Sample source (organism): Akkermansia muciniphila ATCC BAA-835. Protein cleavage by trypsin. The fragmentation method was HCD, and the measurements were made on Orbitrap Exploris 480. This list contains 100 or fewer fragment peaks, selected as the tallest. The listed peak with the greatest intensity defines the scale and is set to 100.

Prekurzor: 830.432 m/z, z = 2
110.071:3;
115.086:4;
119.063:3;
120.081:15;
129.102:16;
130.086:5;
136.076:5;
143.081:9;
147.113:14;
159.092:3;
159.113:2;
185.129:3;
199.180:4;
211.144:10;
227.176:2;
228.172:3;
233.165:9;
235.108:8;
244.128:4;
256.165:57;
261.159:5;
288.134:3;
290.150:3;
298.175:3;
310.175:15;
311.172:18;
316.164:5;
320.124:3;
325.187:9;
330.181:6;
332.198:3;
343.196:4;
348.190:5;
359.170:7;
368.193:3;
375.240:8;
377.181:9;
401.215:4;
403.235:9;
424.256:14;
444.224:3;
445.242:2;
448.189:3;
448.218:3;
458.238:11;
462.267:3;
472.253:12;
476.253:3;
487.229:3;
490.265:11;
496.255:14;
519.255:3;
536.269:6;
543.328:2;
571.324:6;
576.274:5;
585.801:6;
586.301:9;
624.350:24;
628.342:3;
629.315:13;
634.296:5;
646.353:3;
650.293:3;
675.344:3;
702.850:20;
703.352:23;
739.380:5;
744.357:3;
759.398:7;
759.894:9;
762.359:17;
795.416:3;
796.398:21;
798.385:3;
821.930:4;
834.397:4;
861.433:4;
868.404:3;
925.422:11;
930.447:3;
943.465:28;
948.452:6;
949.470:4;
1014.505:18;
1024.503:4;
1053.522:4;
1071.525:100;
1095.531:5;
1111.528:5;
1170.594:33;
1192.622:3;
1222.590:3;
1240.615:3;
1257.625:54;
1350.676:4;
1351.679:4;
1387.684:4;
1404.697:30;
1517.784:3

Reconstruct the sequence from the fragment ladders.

Precursor: m/z 830.432; charge: 2+; neutral mass: 1658.849 Da.

Beginning at water plus a proton (19.018), read the y ions from the C-terminus:
y1 147.113: +128.095 = K
y2 310.175: +163.062 = Y
y3 496.255: +186.080 = W
y4 624.350: +128.095 = K
y5 739.380: +115.030 = D
y6 796.398: +57.018 = G
y7 943.465: +147.067 = F
y8 1014.505: +71.040 = A
y9 1071.525: +57.020 = G
y10 1170.594: +99.069 = V
y11 1257.625: +87.031 = S
y12 1404.697: +147.072 = F
y13 1517.784: +113.087 = L/I
From the end of the y ladder to the whole peptide (MH+): 142.07 = perhaps A + A

b-ion ladder, read starting at the N-terminus, from a single proton (1.007):
b2 143.081: +142.074 = perhaps A + A
b3 256.165: +113.084 = L/I
b4 403.235: +147.070 = F
b5 490.265: +87.030 = S
b ion 646.353: +156.088 = a gap that may be R, or G + V (this step gives no order)
b ion 1350.676: +704.323 = unidentified residues
Subtracting water and the last b ion from MH+: 291.17 = a gap that may be K + Y (this step gives no order)

Combined: [gap 142.074]LFSVGAFGDKWYK. These steps give only the mass of each gap. L stands for leucine or isoleucine, which have the same mass.

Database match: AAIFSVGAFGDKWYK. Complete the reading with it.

Gap 142.074 -> AA (142.074)
Its calculated mass is 1658.846 Da, and the precursor gives 1658.849.

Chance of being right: 0.99
Peaks accounted for: 1071.525: y9; 256.165: b3; 1257.625: y11; 1170.594: y10; 1404.697: y12; 943.465: y7; 624.350: y4; 703.352: y12++ isotope; 796.398: y6; 702.850: y12++; 1014.505: y8; 129.102: y1-H2O; 310.175: y2; 120.081: imm(F); 147.113: y1; 496.255: y3; 629.315: y11++; 472.253: b5-H2O; 490.265: b5; 403.235: b4; 759.894: y13++ isotope; 143.081: b2; 233.165: internal IF-CO; 375.240: a4; 235.108: internal FS; 759.398: y13++; 571.324: b6-H2O; 330.181: internal IFS-H2O; 585.801: y10++; 536.269: y9++; 136.076: imm(Y); 348.190: internal IFS; 261.159: internal IF; 130.086: y1-NH3; 739.380: y5; 1351.679: b13 isotope; 1350.676: b13; 115.086: a2; 244.128: internal DK; 1053.522: y9-H2O; 628.342: b7-H2O; 320.124: internal FGD; 332.198: internal AIF; 185.129: internal AI; 448.218: internal FGDK; 159.092: imm(W); 487.229: internal GDKW; 228.172: a3; 462.267: a5; 1517.784: y13; 646.353: b7